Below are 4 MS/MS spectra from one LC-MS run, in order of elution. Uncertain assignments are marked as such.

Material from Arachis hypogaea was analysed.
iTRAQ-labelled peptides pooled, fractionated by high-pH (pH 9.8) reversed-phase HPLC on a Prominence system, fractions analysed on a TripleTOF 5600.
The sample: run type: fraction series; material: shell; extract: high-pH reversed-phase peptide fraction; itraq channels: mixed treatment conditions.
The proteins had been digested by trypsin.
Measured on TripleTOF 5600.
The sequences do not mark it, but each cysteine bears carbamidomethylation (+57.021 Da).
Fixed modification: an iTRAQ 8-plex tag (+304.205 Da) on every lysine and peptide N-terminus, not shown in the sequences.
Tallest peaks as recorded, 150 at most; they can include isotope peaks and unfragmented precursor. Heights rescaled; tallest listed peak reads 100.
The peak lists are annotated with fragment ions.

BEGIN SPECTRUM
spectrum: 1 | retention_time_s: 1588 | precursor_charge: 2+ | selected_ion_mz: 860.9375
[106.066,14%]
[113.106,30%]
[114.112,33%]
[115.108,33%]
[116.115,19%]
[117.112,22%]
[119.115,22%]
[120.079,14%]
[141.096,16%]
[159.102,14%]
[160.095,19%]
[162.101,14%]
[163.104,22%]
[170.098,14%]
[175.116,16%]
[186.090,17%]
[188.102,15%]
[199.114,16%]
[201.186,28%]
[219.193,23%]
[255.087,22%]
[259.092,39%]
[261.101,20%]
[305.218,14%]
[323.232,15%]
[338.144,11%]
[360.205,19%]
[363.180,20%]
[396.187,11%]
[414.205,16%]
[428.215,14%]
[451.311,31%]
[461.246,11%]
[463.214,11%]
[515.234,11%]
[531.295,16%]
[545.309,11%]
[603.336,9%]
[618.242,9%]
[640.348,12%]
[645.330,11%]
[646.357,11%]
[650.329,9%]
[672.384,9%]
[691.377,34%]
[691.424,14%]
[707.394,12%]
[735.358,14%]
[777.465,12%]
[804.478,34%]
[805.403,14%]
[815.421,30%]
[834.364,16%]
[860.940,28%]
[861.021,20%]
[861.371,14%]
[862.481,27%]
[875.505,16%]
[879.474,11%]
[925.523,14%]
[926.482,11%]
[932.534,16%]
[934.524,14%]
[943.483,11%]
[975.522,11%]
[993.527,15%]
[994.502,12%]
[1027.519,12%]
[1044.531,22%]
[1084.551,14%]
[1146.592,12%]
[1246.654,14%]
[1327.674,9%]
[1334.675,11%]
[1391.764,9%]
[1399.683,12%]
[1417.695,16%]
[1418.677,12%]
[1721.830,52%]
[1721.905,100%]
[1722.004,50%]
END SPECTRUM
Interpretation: none found

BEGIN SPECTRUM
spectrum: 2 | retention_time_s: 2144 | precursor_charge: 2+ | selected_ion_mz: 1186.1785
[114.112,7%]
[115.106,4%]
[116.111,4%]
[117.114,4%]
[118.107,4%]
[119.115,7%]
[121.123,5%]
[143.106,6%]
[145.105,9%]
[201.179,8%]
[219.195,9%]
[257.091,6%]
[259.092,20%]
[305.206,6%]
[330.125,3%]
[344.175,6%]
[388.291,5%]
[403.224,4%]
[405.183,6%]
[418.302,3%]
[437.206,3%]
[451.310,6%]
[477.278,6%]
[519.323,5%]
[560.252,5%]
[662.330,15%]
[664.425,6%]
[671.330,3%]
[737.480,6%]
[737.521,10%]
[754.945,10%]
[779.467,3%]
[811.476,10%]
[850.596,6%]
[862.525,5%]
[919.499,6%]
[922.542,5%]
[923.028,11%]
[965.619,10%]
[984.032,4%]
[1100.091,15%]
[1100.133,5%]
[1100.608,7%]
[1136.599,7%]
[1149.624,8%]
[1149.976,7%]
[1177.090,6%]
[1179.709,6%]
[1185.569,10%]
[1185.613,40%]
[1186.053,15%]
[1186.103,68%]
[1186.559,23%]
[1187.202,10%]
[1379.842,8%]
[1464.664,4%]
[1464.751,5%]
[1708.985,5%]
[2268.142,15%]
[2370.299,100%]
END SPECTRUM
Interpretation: unidentified

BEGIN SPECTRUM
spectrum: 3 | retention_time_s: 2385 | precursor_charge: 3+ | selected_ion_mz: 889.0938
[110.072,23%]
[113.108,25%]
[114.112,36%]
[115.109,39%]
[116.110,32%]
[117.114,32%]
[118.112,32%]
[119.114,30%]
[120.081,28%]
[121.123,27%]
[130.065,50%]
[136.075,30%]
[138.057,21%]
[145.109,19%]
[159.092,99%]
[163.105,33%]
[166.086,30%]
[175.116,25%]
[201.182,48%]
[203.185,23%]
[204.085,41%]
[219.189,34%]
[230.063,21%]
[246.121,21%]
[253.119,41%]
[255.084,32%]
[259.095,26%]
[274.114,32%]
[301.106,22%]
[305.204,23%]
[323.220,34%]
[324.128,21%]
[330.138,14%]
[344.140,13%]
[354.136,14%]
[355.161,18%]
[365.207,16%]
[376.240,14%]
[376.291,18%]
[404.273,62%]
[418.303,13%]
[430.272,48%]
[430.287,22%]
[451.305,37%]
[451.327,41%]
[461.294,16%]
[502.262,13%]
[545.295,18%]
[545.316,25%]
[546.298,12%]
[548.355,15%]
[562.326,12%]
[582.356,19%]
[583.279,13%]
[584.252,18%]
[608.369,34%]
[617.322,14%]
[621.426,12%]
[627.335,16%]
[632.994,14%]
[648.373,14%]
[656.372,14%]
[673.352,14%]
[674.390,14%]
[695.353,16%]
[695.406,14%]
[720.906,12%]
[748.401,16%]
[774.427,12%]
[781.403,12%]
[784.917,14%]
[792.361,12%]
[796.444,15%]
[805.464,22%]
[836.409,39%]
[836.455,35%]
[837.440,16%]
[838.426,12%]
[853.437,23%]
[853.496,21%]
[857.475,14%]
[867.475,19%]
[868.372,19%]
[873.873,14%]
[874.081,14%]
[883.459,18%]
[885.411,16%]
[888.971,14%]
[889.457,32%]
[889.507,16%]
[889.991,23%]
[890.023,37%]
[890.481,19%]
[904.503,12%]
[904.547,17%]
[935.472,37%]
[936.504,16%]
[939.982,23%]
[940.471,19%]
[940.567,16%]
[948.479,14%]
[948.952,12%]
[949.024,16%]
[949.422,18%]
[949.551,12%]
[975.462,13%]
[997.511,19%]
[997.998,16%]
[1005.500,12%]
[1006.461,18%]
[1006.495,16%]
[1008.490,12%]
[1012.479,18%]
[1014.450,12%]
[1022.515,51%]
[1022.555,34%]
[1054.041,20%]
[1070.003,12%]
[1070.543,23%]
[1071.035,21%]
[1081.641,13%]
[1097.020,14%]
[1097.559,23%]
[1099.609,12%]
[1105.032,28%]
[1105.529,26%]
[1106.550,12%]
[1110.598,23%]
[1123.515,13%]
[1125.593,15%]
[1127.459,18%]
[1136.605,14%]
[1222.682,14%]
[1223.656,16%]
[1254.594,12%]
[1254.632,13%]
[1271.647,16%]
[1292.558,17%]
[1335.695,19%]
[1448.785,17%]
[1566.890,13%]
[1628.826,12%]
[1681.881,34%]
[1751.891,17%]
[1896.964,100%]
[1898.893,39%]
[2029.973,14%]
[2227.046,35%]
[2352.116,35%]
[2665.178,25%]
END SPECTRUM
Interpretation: none found

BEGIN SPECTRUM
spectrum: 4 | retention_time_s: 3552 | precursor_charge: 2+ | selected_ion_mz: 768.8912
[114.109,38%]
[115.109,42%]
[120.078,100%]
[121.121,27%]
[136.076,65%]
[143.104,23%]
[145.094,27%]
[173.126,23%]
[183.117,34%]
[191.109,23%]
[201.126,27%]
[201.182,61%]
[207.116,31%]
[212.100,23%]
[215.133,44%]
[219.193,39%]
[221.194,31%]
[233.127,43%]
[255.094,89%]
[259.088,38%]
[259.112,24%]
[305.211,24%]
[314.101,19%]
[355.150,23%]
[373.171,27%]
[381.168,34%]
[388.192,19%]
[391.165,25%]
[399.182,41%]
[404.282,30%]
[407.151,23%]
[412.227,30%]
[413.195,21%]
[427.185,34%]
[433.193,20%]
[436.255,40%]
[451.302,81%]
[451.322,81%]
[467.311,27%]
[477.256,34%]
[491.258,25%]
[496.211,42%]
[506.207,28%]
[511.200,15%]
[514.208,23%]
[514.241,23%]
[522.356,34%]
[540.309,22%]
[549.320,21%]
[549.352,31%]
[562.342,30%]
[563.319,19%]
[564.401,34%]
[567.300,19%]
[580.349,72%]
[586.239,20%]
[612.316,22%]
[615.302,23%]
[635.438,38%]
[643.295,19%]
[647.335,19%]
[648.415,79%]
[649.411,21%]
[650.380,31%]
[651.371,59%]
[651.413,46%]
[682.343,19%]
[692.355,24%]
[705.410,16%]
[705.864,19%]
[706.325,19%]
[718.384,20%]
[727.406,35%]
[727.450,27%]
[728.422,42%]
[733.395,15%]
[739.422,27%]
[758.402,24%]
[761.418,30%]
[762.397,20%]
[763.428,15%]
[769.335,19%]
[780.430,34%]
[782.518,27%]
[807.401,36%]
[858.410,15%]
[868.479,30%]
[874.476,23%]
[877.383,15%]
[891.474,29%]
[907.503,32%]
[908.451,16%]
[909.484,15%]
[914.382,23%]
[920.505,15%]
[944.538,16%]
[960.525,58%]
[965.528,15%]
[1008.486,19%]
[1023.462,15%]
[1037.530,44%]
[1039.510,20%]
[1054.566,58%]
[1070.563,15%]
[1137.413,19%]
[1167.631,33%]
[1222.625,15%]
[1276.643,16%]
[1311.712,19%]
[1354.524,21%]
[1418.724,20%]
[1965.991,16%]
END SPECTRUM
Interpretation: unassigned